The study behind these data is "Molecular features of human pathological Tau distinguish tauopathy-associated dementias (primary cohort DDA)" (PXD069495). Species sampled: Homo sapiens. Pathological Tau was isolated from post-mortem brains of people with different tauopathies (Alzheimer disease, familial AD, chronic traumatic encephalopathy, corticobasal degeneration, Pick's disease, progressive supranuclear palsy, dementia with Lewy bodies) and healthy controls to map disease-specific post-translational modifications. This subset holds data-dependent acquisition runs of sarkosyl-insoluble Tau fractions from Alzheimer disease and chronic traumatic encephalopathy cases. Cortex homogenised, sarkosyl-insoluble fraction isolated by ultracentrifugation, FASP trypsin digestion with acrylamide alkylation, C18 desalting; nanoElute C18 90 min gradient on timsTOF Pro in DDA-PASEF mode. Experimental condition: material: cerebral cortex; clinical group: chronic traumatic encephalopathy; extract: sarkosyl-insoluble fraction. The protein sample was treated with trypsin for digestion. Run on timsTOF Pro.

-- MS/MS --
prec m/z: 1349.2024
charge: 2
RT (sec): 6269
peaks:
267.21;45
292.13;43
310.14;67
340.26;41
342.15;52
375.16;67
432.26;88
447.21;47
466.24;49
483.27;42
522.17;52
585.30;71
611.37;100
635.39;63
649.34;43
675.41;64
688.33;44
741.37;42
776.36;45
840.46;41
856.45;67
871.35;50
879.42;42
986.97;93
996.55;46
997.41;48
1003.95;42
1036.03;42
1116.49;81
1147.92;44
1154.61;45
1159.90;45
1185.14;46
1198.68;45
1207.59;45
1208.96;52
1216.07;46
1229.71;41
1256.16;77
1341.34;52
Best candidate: VFVLVC(triox)AFPSVFAIGALTTQPESPR (0.25)
Observed mass: 2696.390 Da
Annotation: y5+ (585.30)